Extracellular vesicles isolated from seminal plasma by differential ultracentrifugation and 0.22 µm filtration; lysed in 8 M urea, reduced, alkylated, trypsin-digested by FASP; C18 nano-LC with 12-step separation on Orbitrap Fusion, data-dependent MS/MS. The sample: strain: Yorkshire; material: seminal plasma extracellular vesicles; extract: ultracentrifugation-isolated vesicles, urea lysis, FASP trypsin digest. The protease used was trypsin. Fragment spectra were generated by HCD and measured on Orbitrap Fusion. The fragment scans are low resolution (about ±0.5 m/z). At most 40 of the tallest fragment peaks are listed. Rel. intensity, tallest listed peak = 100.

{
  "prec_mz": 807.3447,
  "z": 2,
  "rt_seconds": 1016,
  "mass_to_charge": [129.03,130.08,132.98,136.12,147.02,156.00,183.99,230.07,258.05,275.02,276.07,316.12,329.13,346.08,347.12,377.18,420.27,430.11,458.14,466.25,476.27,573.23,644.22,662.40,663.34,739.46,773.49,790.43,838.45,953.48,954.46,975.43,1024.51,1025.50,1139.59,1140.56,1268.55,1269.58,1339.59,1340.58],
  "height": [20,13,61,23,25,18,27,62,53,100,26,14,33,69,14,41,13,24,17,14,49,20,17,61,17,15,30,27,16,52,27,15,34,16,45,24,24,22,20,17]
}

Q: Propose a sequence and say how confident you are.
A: C[Carbamidomethyl]NAEDAYQGEVTEK
Confidence: confident

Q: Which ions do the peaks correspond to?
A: 147.02 -> y1, 377.18 -> y3, 476.27 -> y4, 662.40 -> y6, 790.43 -> y7, 953.48 -> y8, 1024.51 -> y9, 1139.59 -> y10, 1268.55 -> y11, 1339.59 -> y12, 275.02 -> b2, 346.08 -> b3, 129.03 -> y1-H2O, 258.05 -> b2-NH3, 329.13 -> b3-NH3, 458.14 -> b4-NH3, 573.23 -> b5-NH3, 644.22 -> b6-NH3, 132.98 -> a1, 136.12 -> immonium Y, 663.34 -> y6 M+1, 954.46 -> y8 M+1, 1025.50 -> y9 M+1, 1140.56 -> y10 M+1, 1269.58 -> y11 M+1, 1340.58 -> y12 M+1

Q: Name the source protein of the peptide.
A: Transmembrane serine protease 4 (TMPRSS4, A0A4X1SUN2), residues 354 to 367 (other genes whose proteins hold it: 5).

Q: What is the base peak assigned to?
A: Ion b2 is the peak at m/z 275.02: the first 2 residues (CN), charge 1+.